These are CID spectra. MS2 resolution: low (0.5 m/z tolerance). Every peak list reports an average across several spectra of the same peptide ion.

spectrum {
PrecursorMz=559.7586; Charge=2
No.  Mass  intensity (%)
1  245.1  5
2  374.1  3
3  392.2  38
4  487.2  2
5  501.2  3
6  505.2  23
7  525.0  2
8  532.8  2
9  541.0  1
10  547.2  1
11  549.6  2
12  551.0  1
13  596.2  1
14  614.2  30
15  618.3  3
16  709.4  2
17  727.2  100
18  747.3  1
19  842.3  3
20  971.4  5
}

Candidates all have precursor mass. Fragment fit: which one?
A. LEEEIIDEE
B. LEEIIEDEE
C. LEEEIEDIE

Selected: A, LEEEIIDEE. For the b and y ions, the match counts are 9 for A, 5 for B and 6 for C.

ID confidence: near certain, 99%
Peak annotations: y3-18 (374.1) | y3 (392.2) | y4-18 (487.2) | b4 (501.2) | y4 (505.2) | b5 (614.2) | y5 (618.3) | b6 (727.2) | b7 (842.3) | b8 (971.4)